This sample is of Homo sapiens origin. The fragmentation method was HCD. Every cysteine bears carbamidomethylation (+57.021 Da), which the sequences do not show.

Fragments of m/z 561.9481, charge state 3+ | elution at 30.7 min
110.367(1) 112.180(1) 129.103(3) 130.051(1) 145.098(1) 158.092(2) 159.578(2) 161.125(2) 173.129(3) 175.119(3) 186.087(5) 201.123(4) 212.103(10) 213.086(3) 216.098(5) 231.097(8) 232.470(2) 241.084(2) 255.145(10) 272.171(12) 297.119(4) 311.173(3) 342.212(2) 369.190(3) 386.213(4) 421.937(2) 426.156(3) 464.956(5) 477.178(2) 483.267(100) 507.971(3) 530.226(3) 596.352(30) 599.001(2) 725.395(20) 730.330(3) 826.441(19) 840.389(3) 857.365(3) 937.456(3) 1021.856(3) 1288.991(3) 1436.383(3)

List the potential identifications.
LSQGQESQTELPNPR (prob. 0.99)

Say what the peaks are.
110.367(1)[?] 112.180(1)[?] 129.103(3)[?] 130.051(1)[?] 145.098(1)[?] 158.092(2)[y1-NH3] 159.578(2)[?] 161.125(2)[?] 173.129(3)[a2] 175.119(3)[y1] 186.087(5)[internal QG] 201.123(4)[b2] 212.103(10)[internal PN] 213.086(3)[internal TE-H2O] 216.098(5)[internal SQ] 231.097(8)[internal TE] 232.470(2)[?] 241.084(2)[?] 255.145(10)[y2-NH3] 272.171(12)[y2] 297.119(4)[?] 311.173(3)[b3-H2O] 342.212(2)[?] 369.190(3)[y3-NH3] 386.213(4)[y3] 421.937(2)[?] 426.156(3)[?] 464.956(5)[?] 477.178(2)[?] 483.267(100)[y4] 507.971(3)[?] 530.226(3)[?] 596.352(30)[y5] 599.001(2)[?] 725.395(20)[y6] 730.330(3)[b7] 826.441(19)[y7] 840.389(3)[b8-H2O] 857.365(3)[?] 937.456(3)[?] 1021.856(3)[?] 1288.991(3)[?] 1436.383(3)[?]

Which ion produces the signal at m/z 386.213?
The ion y3 accounts for m/z 386.213: the last 3 residues (NPR), charge 1+.